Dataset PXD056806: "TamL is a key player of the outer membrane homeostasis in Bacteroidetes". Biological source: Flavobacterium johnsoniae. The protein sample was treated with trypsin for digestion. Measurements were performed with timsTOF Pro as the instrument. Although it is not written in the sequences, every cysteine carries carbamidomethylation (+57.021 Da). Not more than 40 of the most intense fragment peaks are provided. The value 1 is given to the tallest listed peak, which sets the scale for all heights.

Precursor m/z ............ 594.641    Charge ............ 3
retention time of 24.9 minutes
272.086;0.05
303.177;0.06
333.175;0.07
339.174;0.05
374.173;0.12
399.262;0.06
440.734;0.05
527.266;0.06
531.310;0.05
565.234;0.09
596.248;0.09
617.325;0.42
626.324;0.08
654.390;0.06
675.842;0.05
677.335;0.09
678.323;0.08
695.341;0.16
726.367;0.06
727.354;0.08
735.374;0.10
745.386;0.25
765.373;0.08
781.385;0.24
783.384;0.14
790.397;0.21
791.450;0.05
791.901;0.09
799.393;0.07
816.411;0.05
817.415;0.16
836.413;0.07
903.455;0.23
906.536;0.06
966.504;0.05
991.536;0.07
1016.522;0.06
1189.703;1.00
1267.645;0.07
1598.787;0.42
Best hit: ALQTTHNLSAQGNLGEK
Assignment confidence: 99%
Elemental formula: C74H124N24O27
Intensity explained: 32%
Cleavage: one end was not made by the enzyme
Assignments: 333.175: y3, 617.325: y6, 745.386: y7, 816.411: y8, 903.455: y9, 1016.522: y10, 1267.645: y12, 735.374: y14++, 799.393: y15++, 966.504: b9, 675.842: y13-H2O++, 726.367: y14-H2O++, 790.397: y15-H2O++